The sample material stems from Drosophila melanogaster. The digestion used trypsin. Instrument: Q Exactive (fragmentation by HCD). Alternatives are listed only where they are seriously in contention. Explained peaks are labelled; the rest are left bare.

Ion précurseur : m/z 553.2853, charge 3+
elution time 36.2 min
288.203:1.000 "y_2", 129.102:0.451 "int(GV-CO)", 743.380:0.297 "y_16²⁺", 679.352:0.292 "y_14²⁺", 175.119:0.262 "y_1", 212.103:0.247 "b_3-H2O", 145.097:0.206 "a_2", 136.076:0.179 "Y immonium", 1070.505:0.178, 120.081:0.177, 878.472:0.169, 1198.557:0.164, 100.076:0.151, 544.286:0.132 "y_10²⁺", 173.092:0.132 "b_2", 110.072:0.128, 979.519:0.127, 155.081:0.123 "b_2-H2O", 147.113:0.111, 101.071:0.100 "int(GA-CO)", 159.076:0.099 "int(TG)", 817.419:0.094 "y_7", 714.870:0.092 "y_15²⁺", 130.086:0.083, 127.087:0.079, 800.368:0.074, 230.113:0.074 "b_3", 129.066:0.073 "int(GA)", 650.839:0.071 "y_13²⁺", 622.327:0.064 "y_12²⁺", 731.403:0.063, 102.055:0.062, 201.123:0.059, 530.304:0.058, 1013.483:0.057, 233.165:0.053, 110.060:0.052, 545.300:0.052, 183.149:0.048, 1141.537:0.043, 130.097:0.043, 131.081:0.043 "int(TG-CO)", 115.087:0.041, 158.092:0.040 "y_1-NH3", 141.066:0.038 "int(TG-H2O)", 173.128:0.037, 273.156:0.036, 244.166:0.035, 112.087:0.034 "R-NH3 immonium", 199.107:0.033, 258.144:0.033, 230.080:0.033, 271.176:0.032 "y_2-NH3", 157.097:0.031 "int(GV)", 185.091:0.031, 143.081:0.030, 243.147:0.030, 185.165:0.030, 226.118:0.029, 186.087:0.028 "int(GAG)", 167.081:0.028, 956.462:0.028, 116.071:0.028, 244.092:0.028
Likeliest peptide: ATGAGGGVGGRPGPYDIR
Estimated probability: 99%
Mods: none | Calculated monoisotopic mass: 1656.8332 Da | Mass error: +0.5 ppm | Backbone bonds with an ion: 9 of 17 | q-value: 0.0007 | Neutral mass: 1656.834 Da | Order taken from the database: A1-T2, G7-V8, G9-R11, P12-D16